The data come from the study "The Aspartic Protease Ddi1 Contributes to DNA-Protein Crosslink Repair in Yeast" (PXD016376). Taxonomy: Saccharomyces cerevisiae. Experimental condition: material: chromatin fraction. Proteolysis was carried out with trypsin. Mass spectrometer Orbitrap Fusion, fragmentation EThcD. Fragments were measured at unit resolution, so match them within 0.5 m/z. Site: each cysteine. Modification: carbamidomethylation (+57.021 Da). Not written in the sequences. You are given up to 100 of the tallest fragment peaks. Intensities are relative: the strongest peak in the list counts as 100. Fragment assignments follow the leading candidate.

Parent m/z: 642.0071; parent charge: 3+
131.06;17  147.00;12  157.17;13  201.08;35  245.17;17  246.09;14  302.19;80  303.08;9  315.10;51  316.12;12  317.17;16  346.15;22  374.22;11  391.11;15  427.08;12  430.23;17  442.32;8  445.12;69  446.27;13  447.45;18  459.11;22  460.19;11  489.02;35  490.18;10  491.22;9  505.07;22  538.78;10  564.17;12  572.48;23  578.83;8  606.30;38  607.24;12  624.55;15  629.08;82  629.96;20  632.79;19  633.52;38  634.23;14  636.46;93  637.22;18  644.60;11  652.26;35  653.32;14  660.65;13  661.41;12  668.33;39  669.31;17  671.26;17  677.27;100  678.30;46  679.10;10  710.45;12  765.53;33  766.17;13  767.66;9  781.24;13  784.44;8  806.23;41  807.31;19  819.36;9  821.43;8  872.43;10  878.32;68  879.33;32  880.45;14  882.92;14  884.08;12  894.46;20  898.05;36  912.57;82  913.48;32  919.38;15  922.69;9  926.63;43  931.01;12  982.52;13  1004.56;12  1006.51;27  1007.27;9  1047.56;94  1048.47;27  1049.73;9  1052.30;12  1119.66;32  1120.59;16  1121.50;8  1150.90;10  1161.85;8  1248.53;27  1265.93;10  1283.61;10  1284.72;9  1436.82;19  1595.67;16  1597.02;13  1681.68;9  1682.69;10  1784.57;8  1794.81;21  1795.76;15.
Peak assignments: c(6) 677.27; c(9) 1047.56; z(7) 878.32; c(7) 806.23; y(5) or y(11)++ 668.33; c(5) 606.30; z(15)++ 898.05; z(4) 489.02; b(2) 201.08; z(5) 652.26; z(6) 765.53; z(9) 1119.66; z(10) 1248.53; z(8) 1006.51; c(3) 346.15; y(4) 505.07; c(4) 459.11; z(15) or c(15) 1794.81; y(7) 894.46; y(10)++ 632.79; c(12) 1436.82; c(1) or z(1) 131.06; z(2) 245.17; y(13) 1595.67; c(8) 919.38; y(6) 781.24; y(1) 147.00; z(3) 374.22; b(4) 442.32
Rank 1: LSQLFAEIQLIYDENK
Est. probability: 99%
Lower-ranked matches: none in contention
Molecular formula: C88H138N20O28; Calculated monoisotopic mass: 1922.9989 Da; Error: +0.3 ppm; Share of listed intensity explained: 39%; Backbone bonds with an ion: 15 of 15; Observed mass: 1922.999 Da